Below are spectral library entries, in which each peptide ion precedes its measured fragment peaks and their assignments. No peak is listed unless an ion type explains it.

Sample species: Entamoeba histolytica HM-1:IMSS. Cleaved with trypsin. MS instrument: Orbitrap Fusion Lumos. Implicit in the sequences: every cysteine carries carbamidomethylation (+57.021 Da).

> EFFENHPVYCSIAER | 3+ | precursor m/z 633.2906
<p m="169.13" h="8"/> internal PV-28
<p m="175.12" h="26"/> y1
<p m="197.13" h="6"/> internal PV
<p m="224.11" h="7"/> internal NH-28
<p m="249.12" h="64"/> a2
<p m="252.11" h="15"/> internal NH
<p m="259.11" h="8"/> b2-18
<p m="277.12" h="17"/> b2
<p m="304.16" h="4"/> y2
<p m="358.17" h="5"/> y3-17
<p m="363.14" h="8"/> internal ENH-18
<p m="375.20" h="31"/> y3
<p m="381.15" h="10"/> internal ENH
<p m="406.18" h="4"/> b3-18
<p m="488.28" h="15"/> y4
<p m="528.22" h="9"/> internal FENH
<p m="547.77" h="7"/> y9^2+
<p m="575.32" h="45"/> y5
<p m="607.30" h="8"/> y10-18^2+
<p m="616.30" h="9"/> y10^2+
<p m="664.81" h="4"/> y11-17^2+
<p m="673.32" h="6"/> y11^2+
<p m="728.83" h="11"/> y12-18^2+
<p m="735.34" h="29"/> y6
<p m="737.84" h="7"/> y12^2+
<p m="738.34" h="7"/> y12^2+ 13C
<p m="786.32" h="13"/> b6-18
<p m="802.86" h="5"/> y13-17^2+
<p m="811.37" h="20"/> y13^2+
<p m="811.88" h="22"/> y13^2+ 13C
<p m="898.41" h="32"/> y7
<p m="982.44" h="17"/> b8-18
<p m="997.48" h="11"/> y8
<p m="1094.53" h="100"/> y9
<p m="1145.50" h="6"/> b9-18
Assignment confidence: confident